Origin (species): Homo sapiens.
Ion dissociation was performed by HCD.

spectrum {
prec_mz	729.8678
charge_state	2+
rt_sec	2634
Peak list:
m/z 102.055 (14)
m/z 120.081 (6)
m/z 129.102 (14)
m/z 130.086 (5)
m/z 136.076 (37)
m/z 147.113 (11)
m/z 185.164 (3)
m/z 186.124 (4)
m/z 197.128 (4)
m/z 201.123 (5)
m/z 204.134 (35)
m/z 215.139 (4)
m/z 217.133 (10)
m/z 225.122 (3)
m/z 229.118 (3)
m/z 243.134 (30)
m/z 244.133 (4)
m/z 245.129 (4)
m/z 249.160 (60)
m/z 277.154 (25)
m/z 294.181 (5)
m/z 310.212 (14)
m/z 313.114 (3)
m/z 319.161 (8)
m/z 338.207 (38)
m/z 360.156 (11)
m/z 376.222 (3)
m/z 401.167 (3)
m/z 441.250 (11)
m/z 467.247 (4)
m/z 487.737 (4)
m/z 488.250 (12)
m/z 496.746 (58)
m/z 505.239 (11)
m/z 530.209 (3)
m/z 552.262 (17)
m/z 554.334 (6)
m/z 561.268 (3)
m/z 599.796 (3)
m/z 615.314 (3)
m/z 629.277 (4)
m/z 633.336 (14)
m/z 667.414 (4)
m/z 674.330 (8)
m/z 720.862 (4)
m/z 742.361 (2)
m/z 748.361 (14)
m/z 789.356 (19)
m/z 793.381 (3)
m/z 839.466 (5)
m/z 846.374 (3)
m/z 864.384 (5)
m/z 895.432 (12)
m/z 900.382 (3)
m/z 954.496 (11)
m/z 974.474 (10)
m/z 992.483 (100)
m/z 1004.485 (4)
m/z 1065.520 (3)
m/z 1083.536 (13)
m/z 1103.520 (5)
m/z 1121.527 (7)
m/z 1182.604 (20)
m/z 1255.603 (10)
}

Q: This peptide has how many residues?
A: It has 12 residues.

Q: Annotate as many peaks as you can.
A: 147.113 (y1) | 204.134 (y2) | 319.161 (y3) | 505.239 (y4) | 633.336 (y5) | 748.361 (y6) | 895.432 (y7) | 992.483 (y8) | 496.746 (y8++) | 1121.527 (y9) | 561.268 (y9++) | 225.122 (b2) | 338.207 (b3) | 467.247 (b4) | 954.496 (b8) | 1255.603 (b10) | 129.102 (y1-H2O) | 130.086 (y1-NH3) | 186.124 (y2-H2O) | 974.474 (y8-H2O) | 487.737 (y8-H2O++) | 1103.520 (y9-H2O) | 552.262 (y9-H2O++) | 197.128 (a2) | 310.212 (a3) | 720.862 (precursor-H2O++) | 215.139 (int. LE-CO) | 217.133 (int. PF-CO) | 243.134 (int. LE) | 245.129 (int. PF) | 360.156 (int. PFD) | 488.250 (int. PFDK) | 674.330 (int. PFDKW) | 789.356 (int. PFDKWD) | 102.055 (immonium E) | 120.081 (immonium F)

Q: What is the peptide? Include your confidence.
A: [-17.0265]-QLLEPFDKWDGK [99%]
Looks chimeric with: YIVEDGDIIFFK/2 at m/z 729.88, with 277.154 (b2) | 294.181 (y2) | 376.222 (b3) | 441.250 (y3) | 554.334 (y4) | 667.414 (y5) | 839.466 (y7) | 1083.536 (y9) | 1182.604 (y10)